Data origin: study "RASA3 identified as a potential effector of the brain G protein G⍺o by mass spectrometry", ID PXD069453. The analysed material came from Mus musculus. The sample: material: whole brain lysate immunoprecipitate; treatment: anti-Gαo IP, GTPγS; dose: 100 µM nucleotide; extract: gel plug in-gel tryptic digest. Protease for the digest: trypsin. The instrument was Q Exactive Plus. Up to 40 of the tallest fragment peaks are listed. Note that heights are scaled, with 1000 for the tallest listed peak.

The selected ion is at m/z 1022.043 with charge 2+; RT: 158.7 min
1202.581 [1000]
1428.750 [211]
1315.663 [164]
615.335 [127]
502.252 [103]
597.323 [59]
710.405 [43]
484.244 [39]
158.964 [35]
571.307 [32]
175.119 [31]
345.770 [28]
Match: ATSELILLPVTGLEC[Carbamidomethyl]VGDR [fairly confident, 90%]
Explained intensity: 95%
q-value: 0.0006
Residues whose order the peaks leave open: A1-L5, P9-D18
Labelled peaks:
175.119  y1
484.244  b5-18
502.252  b5
597.323  b6-18
615.335  b6
710.405  b7-18
1202.581  y11
1315.663  y12
1428.750  y13